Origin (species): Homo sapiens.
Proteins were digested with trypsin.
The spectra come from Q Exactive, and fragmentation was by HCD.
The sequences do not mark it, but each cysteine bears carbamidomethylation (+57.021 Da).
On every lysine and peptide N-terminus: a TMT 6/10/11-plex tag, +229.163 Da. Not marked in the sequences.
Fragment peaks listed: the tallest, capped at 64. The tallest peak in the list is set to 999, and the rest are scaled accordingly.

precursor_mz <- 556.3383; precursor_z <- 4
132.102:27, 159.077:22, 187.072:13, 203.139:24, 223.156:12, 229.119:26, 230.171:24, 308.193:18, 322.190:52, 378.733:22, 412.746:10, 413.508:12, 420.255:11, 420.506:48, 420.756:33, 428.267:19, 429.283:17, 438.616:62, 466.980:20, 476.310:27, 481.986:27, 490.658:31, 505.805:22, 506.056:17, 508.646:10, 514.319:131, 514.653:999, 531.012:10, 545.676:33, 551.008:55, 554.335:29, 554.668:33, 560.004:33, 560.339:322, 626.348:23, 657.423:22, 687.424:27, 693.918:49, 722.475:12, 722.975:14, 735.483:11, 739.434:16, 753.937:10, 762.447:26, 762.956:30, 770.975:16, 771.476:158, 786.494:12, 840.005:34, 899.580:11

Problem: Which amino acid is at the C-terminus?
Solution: Leucine or isoleucine [L/I].

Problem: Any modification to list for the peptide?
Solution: None to report.

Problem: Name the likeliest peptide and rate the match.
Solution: RQELVTKIDHILDAL
Confidence: 0.99

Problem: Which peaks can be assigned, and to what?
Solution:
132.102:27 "y1", 159.077:22 "DA-CO internal", 187.072:13 "DA internal", 203.139:24 "y2", 223.156:12 "n/a", 229.119:26 "ID internal", 230.171:24 "whole tag", 308.193:18 "n/a", 322.190:52 "b3 2+", 378.733:22 "b4 2+", 412.746:10 "n/a", 413.508:12 "n/a", 420.255:11 "n/a", 420.506:48 "n/a", 420.756:33 "n/a", 428.267:19 "b5 2+", 429.283:17 "n/a", 438.616:62 "b7 3+", 466.980:20 "n/a", 476.310:27 "b8 3+", 481.986:27 "n/a", 490.658:31 "n/a", 505.805:22 "n/a", 506.056:17 "n/a", 508.646:10 "n/a", 514.319:131 "n/a", 514.653:999 "b9 3+", 531.012:10 "n/a", 545.676:33 "n/a", 551.008:55 "n/a", 554.335:29 "n/a", 554.668:33 "n/a", 560.004:33 "n/a", 560.339:322 "b10 3+", 626.348:23 "b3-NH3", 657.423:22 "b7 2+", 687.424:27 "TKID internal", 693.918:49 "n/a", 722.475:12 "n/a", 722.975:14 "n/a", 735.483:11 "n/a", 739.434:16 "b4-NH3", 753.937:10 "n/a", 762.447:26 "n/a", 762.956:30 "b9-NH3 2+", 770.975:16 "n/a", 771.476:158 "b9 2+", 786.494:12 "n/a", 840.005:34 "b10 2+", 899.580:11 "n/a"

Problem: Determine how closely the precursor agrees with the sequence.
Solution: Compared with the calculated m/z (556.3373), the error amounts to +1.8 ppm.

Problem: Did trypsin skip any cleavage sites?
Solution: After R1 and K7; 2 in total.